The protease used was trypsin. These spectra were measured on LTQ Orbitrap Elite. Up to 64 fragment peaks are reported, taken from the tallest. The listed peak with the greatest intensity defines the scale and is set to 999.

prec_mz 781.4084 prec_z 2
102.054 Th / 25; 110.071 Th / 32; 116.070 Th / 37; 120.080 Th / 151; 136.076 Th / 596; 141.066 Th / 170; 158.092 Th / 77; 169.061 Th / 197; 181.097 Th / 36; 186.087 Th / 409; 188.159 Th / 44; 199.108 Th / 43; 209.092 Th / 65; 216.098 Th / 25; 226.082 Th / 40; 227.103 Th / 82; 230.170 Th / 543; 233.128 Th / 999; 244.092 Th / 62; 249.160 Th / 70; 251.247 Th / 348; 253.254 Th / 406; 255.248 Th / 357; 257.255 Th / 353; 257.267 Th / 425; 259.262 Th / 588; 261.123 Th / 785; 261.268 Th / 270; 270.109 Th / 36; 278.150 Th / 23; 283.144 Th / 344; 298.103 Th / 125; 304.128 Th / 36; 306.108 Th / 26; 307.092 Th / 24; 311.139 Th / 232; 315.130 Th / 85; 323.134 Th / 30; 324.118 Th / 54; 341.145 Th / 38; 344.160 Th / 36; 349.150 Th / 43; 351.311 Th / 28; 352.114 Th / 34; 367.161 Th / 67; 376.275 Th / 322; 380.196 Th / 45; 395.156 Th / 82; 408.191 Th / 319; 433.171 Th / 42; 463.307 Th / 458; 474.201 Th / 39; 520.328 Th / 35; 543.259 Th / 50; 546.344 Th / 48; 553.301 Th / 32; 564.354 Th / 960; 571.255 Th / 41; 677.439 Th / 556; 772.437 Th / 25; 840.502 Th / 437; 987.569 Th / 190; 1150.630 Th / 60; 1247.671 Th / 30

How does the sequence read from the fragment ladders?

The 2+ precursor at m/z 781.4084 corresponds to a neutral mass of 1560.802 Da.

y ladder, read from the C-terminal end, beginning with water plus a proton (19.018):
y1 376.275: +357.257 = K(+229.16)
y2 463.307: +87.032 = S
y3 564.354: +101.047 = T
y4 677.439: +113.085 = L/I
y5 840.502: +163.063 = Y
y6 987.569: +147.067 = F
y7 1150.630: +163.061 = Y
Subtracting the last y ion from MH+: 411.18 = a gap, left open

Starting from a proton (1.007), the b series reads from the N-terminus:
b2 186.087: +185.080 = a gap that fits A + N, or G + Q (order open)
b3 315.130: +129.043 = E

b 315.130 plus y 1150.630 differs from the neutral mass plus two protons by 97.06 = P

That gives <gap 185.080>EPYFYLTSK(tmt); these steps do not settle the rest. I and L are not distinguished.

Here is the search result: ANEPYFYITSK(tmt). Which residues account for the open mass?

185.080 Da is AN, whose residues add up to 185.080.
Peptide mass: 1560.803 Da (calculated).

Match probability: 99%
Assignments: 376.275 y1 | 463.307 y2 | 564.354 y3 | 677.439 y4 | 840.502 y5 | 987.569 y6 | 1150.630 y7 | 186.087 b2 | 315.130 b3 | 546.344 y3-H2O | 169.061 b2-NH3 | 298.103 b3-NH3 | 395.156 b4-NH3 | 158.092 a2 | 323.134 internal-NEP-H2O | 341.145 internal-NEP | 408.191 internal-PYF | 474.201 internal-YFY | 571.255 internal-PYFY | 102.054 immonium E | 120.080 immonium F | 136.076 immonium Y | 230.170 cleaved tag